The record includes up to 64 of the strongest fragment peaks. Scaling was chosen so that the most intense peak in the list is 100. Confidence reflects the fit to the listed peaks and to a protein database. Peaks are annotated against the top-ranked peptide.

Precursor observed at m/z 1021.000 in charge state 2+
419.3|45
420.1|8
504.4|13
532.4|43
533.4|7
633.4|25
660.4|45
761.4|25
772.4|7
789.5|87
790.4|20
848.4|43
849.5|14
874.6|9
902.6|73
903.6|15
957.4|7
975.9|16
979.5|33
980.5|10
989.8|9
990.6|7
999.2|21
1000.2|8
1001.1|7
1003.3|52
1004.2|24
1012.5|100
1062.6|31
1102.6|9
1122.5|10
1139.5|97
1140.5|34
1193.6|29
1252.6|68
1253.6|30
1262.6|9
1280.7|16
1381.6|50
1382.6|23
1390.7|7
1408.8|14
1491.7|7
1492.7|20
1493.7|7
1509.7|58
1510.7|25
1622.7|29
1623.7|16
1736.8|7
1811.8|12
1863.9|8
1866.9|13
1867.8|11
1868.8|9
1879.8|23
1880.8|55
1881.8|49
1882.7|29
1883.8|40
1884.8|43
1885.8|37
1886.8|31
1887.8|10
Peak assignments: y9 1139.5, b4 789.5, b5 902.6, y10 1252.6, y12 1509.7, y11 1381.6, b1 419.3, b3 660.4, b2 or y4 532.4, y7 848.4, y9 M+1 1140.5, y8 979.5, b6 1062.6, y10 M+1 1253.6, b7 1193.6, y13 1622.7, y12 M+1 1510.7, y5 633.4, y6 761.4, y11 M+1 1382.6, b4 M+1 790.4, b10-NH3 or y12-NH3 1492.7, b8 1280.7, y13 M+1 1623.7, b5 M+1 903.6, y7 M+1 849.5, b9 1408.8, a2 504.4, b13 1866.9, b13 M+1 1867.8, y9-NH3 1122.5, y8 M+1 980.5, a5 874.6, b8-H2O 1262.6, b1 M+1 420.1, b9-H2O 1390.7, b4-NH3 772.4
Rank 1: (tmtpro)-NIQEIC(cam)MSQTGWNR
Certainty: firm
Lower-ranked matches: none in contention
Calculated mass: 2039.9842 Da
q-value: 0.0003
Order taken from the database: T10-N13

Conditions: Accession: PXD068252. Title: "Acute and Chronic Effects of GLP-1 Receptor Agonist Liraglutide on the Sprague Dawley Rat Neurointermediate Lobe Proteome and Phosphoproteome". Taxon: Rattus norvegicus. Recorded for this sample: material: neurointermediate lobe of pituitary; strain: Sprague Dawley; fraction: 12. Digestion of the proteins employed trypsin. The measurements used Orbitrap Fusion Lumos as the mass spectrometer and CID for fragmentation. Fragment tolerance: 0.5 m/z.